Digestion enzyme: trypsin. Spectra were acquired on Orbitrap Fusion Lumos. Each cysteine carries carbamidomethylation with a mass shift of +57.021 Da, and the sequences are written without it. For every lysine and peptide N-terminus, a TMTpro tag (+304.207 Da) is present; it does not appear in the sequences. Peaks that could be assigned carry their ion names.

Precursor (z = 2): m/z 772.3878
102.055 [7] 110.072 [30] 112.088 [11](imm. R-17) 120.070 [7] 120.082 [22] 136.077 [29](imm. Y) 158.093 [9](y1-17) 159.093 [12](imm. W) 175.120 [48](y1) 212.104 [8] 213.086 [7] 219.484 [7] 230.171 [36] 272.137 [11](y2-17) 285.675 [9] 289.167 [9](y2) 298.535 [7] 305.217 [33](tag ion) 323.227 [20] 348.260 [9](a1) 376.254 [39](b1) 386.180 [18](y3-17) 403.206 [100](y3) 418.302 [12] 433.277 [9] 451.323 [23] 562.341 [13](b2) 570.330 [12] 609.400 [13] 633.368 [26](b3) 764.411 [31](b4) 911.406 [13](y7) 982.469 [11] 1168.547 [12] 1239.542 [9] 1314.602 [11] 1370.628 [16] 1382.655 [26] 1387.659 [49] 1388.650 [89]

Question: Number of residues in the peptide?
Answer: A total of 10 residues.

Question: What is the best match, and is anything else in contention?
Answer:
1. AWAMYVDNNR [confident, 99%]

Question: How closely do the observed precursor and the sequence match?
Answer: Error in ppm: +2.4 (calculated m/z 772.3860).

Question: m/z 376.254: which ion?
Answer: The ion b1 gives the peak at m/z 376.254; it corresponds to the first residue (A), charge 1+.

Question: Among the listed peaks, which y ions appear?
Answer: y1, y2, y3 and y7.

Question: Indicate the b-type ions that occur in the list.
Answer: b1, b2, b3 and b4.